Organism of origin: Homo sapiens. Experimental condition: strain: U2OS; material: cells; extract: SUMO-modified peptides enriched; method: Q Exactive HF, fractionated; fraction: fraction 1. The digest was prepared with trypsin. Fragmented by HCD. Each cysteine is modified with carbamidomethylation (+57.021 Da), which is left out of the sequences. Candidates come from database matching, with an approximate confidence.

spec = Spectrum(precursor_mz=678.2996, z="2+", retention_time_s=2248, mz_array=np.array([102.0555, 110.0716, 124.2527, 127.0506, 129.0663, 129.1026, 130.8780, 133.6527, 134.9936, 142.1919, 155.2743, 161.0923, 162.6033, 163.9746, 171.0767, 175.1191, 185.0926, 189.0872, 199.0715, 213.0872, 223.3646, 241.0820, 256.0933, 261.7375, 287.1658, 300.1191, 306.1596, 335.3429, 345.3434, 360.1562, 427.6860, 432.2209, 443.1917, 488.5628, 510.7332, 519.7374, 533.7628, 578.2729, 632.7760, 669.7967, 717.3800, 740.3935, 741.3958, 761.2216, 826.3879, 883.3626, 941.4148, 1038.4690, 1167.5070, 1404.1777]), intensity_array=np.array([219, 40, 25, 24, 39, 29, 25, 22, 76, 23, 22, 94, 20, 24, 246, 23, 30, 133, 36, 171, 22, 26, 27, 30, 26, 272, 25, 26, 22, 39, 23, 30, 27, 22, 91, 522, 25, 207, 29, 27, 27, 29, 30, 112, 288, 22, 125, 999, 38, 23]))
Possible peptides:
- TSEPDFTSANMR | confident
Modifications: none
Matched intensity: 78%
From protein: PR domain zinc finger protein 2 (PRDM2, Q13029)
Residues: 192-203
Neutral mass: 1354.585 Da
Order not fixed by the main ion series: T1-S2, F6-T7, S8-N10
Ion assignments:
175.1191 y1
306.1596 y2
578.2729 y5
826.3879 y7
941.4148 y8
1038.4690 y9
519.7374 y9^2
1167.5070 y10
189.0872 b2
510.7332 y9-H2O^2
171.0767 b2-H2O
300.1191 b3-H2O
161.0923 a2
185.0926 PD-CO internal
213.0872 PD internal
360.1562 PDF internal
102.0555 immonium E